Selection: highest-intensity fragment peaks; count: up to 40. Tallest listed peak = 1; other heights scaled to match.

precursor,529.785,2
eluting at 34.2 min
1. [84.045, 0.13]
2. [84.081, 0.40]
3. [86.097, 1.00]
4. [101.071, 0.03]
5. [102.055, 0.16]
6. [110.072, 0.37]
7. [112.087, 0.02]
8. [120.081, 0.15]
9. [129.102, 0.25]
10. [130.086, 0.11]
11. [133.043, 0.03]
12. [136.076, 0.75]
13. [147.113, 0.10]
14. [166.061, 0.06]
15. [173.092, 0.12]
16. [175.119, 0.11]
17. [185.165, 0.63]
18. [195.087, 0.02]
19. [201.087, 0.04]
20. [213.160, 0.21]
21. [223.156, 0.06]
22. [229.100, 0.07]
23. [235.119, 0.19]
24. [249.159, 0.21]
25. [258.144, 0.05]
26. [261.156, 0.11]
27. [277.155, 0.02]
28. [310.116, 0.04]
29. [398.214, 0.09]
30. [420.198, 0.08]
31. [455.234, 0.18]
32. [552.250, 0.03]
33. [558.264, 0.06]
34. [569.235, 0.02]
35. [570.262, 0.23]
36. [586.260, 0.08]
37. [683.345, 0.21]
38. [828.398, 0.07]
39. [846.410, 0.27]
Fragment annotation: 147.11 -> y1 +K | 261.16 -> y3 +GG | 398.21 -> y4 +H | 455.23 -> y5 +G | 570.26 -> y6 +D | 683.35 -> y7 +L | 846.41 -> y8 +Y | 213.16 -> b2 +VL | 129.10 -> y1-H2O | 130.09 -> y1-NH3 | 552.25 -> y6-H2O | 828.40 -> y8-H2O | 185.17 -> a2 | 195.09 -> int. GH | 249.16 -> int. LY-CO | 277.16 -> int. LY | 310.12 -> int. DGH | 84.08 -> imm K-NH3 | 86.10 -> imm L/I | 110.07 -> imm H | 136.08 -> imm Y
Leading candidate: VLYLDGHGGK - very strong, 99%
Modifications: none
Explained intensity: 79%
Cleavages seen: 7 of 9
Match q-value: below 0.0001

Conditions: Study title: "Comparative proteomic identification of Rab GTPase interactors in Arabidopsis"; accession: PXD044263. The material is from Arabidopsis thaliana. Recorded for this sample: strain: Col-0; material: roots; treatment: naphthyl acetic acid; dose: 5 µM; time: 3 days after treatment (17 days growth); medium: 0.3x Murashige and Skoog, 1% sucrose, liquid; extract: anti-GFP co-immunoprecipitation of crosslinked microsomes. Proteins were cut into peptides with trypsin. These spectra were measured on Q Exactive.